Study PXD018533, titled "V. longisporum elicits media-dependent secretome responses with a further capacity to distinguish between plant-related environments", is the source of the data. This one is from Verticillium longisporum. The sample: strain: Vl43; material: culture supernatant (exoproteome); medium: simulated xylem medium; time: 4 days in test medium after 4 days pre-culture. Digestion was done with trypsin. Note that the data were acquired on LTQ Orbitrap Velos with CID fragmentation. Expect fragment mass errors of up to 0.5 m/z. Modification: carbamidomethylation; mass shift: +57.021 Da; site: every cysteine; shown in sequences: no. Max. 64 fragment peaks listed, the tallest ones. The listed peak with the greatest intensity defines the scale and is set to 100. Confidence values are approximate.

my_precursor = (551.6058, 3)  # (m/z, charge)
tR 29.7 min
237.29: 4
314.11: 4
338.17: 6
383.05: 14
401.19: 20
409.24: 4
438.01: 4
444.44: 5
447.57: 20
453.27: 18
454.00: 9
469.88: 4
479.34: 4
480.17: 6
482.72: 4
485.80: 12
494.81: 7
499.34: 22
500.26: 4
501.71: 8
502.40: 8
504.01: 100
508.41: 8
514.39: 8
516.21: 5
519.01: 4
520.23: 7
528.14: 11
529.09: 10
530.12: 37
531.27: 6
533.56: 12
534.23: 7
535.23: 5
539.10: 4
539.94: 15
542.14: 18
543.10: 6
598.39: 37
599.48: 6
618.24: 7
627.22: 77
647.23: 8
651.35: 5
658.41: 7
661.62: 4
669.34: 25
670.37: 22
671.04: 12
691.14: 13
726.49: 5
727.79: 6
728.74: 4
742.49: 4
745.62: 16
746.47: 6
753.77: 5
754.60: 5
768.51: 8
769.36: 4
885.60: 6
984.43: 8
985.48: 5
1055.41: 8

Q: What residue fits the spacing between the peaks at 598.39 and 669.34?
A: The spacing comes out at 70.95. That corresponds to alanine (A), residue mass 71.04.

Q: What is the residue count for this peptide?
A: It contains 15 residues.

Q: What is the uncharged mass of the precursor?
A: 1651.796 Da, from (m/z − 1.00728) × 3.

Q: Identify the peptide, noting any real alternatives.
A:
1) [Gln->pyro-Glu]-QSDSFVTHVAVSQHK [99%]

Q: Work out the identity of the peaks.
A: b3 at 314.11, b4-H2O at 383.05, b4 at 401.19, y12(3+) at 447.57, y8(2+) at 453.27, y13(3+) at 485.80, y4 at 499.34, y4 13C at 500.26, y9(2+) at 504.01, b10(2+) at 528.14, b5-H2O at 530.12, y5 at 598.39, y5 13C at 599.48, y11(2+) at 627.22, b6 at 647.23, y6-H2O at 651.35, y6 at 669.34, y7 at 768.51, y7 13C at 769.36, b9 at 984.43, b9 13C at 985.48, b10 at 1055.41

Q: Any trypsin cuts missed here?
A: Missed cleavages: none.

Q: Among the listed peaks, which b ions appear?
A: b3, b4, b6, b9 and b10.